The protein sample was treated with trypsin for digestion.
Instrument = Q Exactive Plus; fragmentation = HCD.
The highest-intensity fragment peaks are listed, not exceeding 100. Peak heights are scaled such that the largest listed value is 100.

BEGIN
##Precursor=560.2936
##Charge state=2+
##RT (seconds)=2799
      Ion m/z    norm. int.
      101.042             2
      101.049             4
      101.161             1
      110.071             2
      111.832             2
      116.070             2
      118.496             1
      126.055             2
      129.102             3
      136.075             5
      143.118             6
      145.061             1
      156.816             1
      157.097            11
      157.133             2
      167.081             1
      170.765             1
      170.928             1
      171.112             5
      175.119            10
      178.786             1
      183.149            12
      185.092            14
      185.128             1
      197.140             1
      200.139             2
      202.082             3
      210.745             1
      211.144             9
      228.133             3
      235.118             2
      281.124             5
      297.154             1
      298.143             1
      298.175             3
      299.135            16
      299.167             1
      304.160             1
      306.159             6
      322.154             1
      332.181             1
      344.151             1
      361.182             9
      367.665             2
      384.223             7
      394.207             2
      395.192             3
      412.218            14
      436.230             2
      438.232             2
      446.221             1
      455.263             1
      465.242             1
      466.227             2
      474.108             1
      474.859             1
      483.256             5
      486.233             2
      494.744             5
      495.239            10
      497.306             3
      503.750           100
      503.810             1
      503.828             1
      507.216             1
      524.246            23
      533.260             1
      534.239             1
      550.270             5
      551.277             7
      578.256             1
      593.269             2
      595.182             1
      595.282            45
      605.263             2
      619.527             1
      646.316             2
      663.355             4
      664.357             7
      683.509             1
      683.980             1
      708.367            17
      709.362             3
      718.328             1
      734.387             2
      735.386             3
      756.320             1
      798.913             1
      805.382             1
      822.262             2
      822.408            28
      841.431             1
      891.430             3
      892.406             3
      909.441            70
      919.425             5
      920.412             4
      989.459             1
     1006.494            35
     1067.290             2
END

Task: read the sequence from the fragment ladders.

Taking the precursor at m/z 560.2936 with its charge of 2+, we get a neutral mass of 1118.573 Da.

Series: y; read from: C-terminus; start: water plus a proton (19.018):
y1 175.119: +156.101 = R
y2 304.160: +129.041 = E
y3 361.182: +57.022 = G
y4 524.246: +163.064 = Y
y5 595.282: +71.036 = A
y6 708.367: +113.085 = L/I
y7 822.408: +114.041 = N
y8 909.441: +87.033 = S
y9 1006.494: +97.053 = P
MH+ exceeds the last y ion by 113.09, corresponding to L/I

b series, N-terminal end first, starting from the mass of a proton (1.007):
b2 211.144: +210.137 = possibly L/I + P (order not shown)
b3 298.175: +87.031 = S
b4 412.218: +114.043 = N

The peptide IPSNLAYGER is the match, with a theoretical mass of 1118.572 Da. Telling L from I takes more than these masses.

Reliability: 0.99
Fragment assignments:
136.075 → Y immonium
157.097 → int. PS-CO
157.133 → int. LA-CO
167.081 → int. PS-H2O
175.119 → y1
183.149 → a2
185.092 → int. PS
185.128 → int. LA
200.139 → int. NL-CO
202.082 → int. SN
211.144 → b2
228.133 → int. NL
281.124 → int. PSN-H2O
298.143 → y5²⁺
298.175 → b3
299.135 → int. PSN
304.160 → y2
361.182 → y3
384.223 → a4
394.207 → b4-H2O
395.192 → b4-NH3
412.218 → b4
446.221 → y8-H2O²⁺
483.256 → int. PSNLA
494.744 → y9-H2O²⁺
495.239 → y9-NH3²⁺
503.750 → y9²⁺
507.216 → y4-NH3
524.246 → y4
578.256 → y5-NH3
595.282 → y5
646.316 → int. PSNLAY
708.367 → y6
805.382 → y7-NH3
822.408 → y7
891.430 → y8-H2O
892.406 → y8-NH3
909.441 → y8
989.459 → y9-NH3
1006.494 → y9